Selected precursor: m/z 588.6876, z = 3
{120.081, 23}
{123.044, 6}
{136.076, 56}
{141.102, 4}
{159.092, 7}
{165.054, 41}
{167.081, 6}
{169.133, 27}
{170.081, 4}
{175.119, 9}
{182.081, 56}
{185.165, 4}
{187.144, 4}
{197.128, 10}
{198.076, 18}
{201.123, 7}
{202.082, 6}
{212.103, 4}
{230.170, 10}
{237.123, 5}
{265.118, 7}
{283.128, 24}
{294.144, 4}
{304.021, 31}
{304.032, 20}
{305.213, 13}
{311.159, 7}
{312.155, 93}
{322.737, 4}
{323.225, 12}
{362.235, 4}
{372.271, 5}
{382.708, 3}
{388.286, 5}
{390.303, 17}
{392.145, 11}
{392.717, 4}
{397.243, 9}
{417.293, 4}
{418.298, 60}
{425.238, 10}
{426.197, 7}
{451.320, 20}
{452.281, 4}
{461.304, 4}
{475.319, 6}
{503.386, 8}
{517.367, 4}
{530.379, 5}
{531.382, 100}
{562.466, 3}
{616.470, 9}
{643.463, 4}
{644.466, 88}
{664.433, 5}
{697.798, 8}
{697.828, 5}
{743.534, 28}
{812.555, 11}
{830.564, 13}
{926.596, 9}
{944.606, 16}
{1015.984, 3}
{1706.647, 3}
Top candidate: (+304.21)-LLIVSNPVDILTY
Match probability: 90%
Runners-up: (+304.21)-IIIVSNPVDILTY (5%)
PTMs: a TMTpro tag on the N-terminus | Error: +0.3 ppm | Share of listed intensity explained: 66% | Bonds covered: 8 of 12 | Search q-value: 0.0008 | Residues whose order the peaks leave open: P7-L11
Interpreted peaks, taking the likeliest candidate: 136.076 imm Y; 169.133 internal PV-28; 182.081 y1; 197.128 internal PV; 202.082 internal SN; 212.103 internal NP; 265.118 y2-18; 283.128 y2; 305.213 whole tag; 312.155 internal PVD; 390.303 a1; 418.298 b1; 425.238 internal PVDI; 426.197 internal NPVD; 503.386 a2; 531.382 b2; 616.470 a3; 644.466 b3; 743.534 b4; 812.555 b5-18; 830.564 b5; 926.596 b6-18; 944.606 b6

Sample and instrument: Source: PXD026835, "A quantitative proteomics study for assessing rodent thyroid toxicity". Sample from Rattus norvegicus. Experimental condition: strain: Wistar (RjHan:WI), male; material: liver; fraction: 2. Enzymatic digestion was performed using trypsin. Setup: Q Exactive HF, HCD.